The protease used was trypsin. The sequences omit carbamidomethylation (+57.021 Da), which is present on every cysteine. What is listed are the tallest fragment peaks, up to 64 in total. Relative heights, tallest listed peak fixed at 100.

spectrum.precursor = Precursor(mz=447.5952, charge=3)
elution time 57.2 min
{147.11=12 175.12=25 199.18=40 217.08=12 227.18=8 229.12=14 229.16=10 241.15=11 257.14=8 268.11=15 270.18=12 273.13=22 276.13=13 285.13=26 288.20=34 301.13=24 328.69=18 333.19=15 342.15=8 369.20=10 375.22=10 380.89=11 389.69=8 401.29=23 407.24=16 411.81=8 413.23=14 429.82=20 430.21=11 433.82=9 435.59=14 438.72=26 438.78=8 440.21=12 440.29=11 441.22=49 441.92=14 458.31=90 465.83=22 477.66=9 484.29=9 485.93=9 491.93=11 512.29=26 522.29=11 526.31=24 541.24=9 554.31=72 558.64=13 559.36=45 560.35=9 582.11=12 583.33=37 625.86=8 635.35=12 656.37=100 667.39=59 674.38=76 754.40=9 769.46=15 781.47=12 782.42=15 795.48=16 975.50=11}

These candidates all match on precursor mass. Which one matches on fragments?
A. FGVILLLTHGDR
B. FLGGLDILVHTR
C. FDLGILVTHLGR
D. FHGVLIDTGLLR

Option D. Matching the b and y ions to the spectrum gives 2 for A, 3 for B, 3 for C and 12 for D.

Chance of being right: 99%
Interpreted peaks: y1 175.12 | internal LI-CO 199.18 | internal DT 217.08 | internal LI 227.18 | internal ID 229.12 | a2 257.14 | internal GVL 270.18 | b2 285.13 | y2 288.20 | y6-H2O++ 328.69 | b3 342.15 | y3 401.29 | internal HGVL 407.24 | a4 413.23 | b4 441.22 | y4 458.31 | a5 526.31 | b5 554.31 | y5 559.36 | y6-H2O 656.37 | b6 667.39 | y6 674.38 | y7-H2O 769.46 | b7 782.42